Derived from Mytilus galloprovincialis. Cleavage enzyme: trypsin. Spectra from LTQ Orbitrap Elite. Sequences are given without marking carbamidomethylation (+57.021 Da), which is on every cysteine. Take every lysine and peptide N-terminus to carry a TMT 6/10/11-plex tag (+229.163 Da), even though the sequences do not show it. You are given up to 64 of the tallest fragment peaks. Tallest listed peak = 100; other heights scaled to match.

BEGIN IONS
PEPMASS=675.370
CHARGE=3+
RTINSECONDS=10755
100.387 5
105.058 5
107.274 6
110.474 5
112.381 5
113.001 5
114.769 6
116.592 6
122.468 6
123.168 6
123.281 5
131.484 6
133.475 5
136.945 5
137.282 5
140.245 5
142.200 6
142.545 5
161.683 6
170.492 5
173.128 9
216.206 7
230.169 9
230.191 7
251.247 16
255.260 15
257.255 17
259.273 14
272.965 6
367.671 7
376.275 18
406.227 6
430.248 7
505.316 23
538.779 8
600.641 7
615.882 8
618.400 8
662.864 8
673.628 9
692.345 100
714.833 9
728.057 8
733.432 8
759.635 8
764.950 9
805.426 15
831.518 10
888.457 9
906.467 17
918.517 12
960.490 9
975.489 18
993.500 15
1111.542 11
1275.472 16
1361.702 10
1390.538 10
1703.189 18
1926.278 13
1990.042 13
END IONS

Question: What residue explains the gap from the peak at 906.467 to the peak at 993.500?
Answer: Gap: 87.033 | Match: serine (S) | Residue mass: 87.032

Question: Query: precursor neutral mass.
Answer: The m/z less the proton mass (1.00728), all multiplied by 3, is 2023.088 Da.

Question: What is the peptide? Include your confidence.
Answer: AEFDLTSLNADLEK, 99%

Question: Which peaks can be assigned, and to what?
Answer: 376.275 [y1]; 505.316 [y2]; 618.400 [y3]; 733.432 [y4]; 918.517 [y6]; 430.248 [b2]; 692.345 [b4]; 805.426 [b5]; 906.467 [b6]; 993.500 [b7]; 888.457 [b6-H2O]; 975.489 [b7-H2O]; 230.169 [cleaved tag]

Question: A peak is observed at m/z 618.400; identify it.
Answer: m/z: 618.400 | Ion: y3 | Description: the last 3 residues (LEK), charge 1+

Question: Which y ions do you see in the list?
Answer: y1, y2, y3, y4 and y6.